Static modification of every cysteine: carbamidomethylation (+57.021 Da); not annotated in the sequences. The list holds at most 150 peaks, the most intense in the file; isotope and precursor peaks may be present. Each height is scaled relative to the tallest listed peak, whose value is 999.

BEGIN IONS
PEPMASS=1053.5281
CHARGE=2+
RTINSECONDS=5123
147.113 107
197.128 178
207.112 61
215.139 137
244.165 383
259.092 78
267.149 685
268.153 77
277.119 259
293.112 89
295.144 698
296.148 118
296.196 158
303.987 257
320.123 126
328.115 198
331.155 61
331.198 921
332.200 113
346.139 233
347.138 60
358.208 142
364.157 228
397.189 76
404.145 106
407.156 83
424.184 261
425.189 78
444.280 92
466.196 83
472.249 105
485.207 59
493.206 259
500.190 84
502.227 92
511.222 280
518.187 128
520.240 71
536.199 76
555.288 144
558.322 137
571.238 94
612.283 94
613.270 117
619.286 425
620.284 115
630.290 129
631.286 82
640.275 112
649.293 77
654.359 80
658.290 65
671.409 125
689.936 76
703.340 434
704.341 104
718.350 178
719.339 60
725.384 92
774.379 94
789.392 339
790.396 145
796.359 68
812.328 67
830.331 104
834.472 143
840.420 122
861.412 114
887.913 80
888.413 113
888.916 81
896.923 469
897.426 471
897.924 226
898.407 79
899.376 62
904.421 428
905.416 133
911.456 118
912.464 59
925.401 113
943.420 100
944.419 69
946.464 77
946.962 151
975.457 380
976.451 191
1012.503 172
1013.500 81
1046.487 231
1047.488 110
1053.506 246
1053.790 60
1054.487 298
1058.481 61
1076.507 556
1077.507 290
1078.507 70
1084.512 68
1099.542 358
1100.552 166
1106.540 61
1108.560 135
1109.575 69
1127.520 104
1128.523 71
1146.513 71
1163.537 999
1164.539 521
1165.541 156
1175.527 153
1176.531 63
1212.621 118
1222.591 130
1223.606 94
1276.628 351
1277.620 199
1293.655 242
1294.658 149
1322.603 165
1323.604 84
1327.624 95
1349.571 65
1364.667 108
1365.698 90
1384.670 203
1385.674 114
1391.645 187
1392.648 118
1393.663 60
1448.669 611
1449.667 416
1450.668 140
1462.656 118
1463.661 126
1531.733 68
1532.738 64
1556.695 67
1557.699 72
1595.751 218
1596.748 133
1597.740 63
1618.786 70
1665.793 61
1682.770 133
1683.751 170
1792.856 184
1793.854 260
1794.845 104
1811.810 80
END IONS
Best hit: LTVPDDTAAN(+0.98)CIYLNIPSK
Confidence in the match: fair
Measured neutral mass: 2105.042 Da
Annotated peaks: 331.198 = y3, 897.426 = y16(2+) M+1, 896.923 = y16(2+), 1276.628 = y11-17, 1793.854 = y16 M+1, 1293.655 = y11, 897.924 = y16(2+) M+2, 1792.856 = y16, 197.128 = b2-18, 296.196 = b3-18, 946.962 = y17(2+) M+1, 1294.658 = y11 M+1, 834.472 = y7, 215.139 = b2, 558.322 = y5, 671.409 = y6, 332.200 = y3 M+1, 888.413 = y16-17(2+), 1364.667 = y12, 147.113 = y1, 1794.845 = y16 M+2, 444.280 = y4, 888.916 = y16-17(2+) M+1, 887.913 = y16-18(2+), 946.464 = y17(2+)

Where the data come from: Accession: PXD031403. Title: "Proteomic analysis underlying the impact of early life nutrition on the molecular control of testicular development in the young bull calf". Sample: Bos taurus. Sample conditions: material: testes parenchyma. The proteins were cleaved with trypsin. Instrument: Q Exactive (fragmentation by HCD).